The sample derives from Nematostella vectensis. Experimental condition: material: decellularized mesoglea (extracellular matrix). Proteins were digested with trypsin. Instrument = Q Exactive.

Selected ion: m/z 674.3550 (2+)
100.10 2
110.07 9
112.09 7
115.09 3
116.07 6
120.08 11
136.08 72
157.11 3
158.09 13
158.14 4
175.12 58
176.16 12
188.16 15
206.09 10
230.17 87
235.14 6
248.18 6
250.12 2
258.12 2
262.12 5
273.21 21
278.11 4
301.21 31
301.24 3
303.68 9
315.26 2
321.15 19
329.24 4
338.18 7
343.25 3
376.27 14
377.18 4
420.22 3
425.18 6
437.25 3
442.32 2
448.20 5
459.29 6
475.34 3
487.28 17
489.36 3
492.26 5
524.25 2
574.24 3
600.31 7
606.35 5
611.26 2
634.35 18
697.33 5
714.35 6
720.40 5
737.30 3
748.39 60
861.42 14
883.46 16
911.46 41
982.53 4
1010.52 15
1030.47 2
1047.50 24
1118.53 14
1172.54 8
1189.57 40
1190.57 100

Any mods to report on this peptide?
Yes, a TMT 6/10/11-plex tag on the N-terminus.

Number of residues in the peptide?
A total of 8 residues.

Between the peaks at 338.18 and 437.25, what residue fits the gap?
The spacing comes out at 99.07. That corresponds to valine (V), residue mass 99.07.

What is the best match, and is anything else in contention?
[+229.1629]-AWFNYVYR
How sure: secure

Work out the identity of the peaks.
{"175.12": "y1 +R", "338.18": "y2 +Y", "437.25": "y3 +V", "600.31": "y4 +Y", "714.35": "y5 +N", "861.42": "y6 +F", "1047.50": "y7 +W", "524.25": "y7²⁺", "301.21": "b1 +[+229.1629]-A", "487.28": "b2 +W", "634.35": "b3 +F", "748.39": "b4 +N", "911.46": "b5 +Y", "1010.52": "b6 +V", "157.11": "y1-H2O", "158.09": "y1-NH3", "321.15": "y2-NH3", "420.22": "y3-NH3", "697.33": "y5-NH3", "1030.47": "y7-NH3", "273.21": "a1", "459.29": "a2", "606.35": "a3", "720.40": "a4", "883.46": "a5", "982.53": "a6", "250.12": "internal-NY-CO", "262.12": "internal-FN", "278.11": "internal-NY", "377.18": "internal-NYV", "425.18": "internal-FNY", "448.20": "internal-WFN", "611.26": "internal-WFNY", "112.09": "immonium R-NH3", "120.08": "immonium F", "136.08": "immonium Y", "230.17": "intact tag"}

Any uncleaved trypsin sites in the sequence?
None.

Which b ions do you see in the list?
b1, b2, b3, b4, b5 and b6.